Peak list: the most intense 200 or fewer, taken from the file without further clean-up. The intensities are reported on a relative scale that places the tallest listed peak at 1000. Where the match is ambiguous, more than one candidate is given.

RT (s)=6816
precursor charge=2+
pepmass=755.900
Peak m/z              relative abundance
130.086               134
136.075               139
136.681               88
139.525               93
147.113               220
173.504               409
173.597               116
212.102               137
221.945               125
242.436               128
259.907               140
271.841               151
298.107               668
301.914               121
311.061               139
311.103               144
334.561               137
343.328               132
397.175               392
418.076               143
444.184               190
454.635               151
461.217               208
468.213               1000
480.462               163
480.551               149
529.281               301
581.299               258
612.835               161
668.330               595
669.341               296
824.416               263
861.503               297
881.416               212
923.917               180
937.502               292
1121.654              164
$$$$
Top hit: FGANAILGVSLAVC(+47.98)K (moderate)
Observed mass: 1509.785 Da
What each peak is: y1 (147.113), y2 (298.107), y3 (397.175), y4 (468.213), y5 (581.299), y6 (668.330), y8 (824.416), y9 (937.502), b5 (461.217), y1-NH3 (130.086), b5-NH3 (444.184)

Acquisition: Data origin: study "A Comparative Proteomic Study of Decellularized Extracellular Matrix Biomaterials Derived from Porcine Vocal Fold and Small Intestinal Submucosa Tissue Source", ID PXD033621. The sample was sourced from Sus scrofa. Recorded for this sample: material: small intestinal submucosa; treatment: decellularized (commercial). The proteins underwent trypsin digestion. Note that the instrument was Orbitrap Fusion.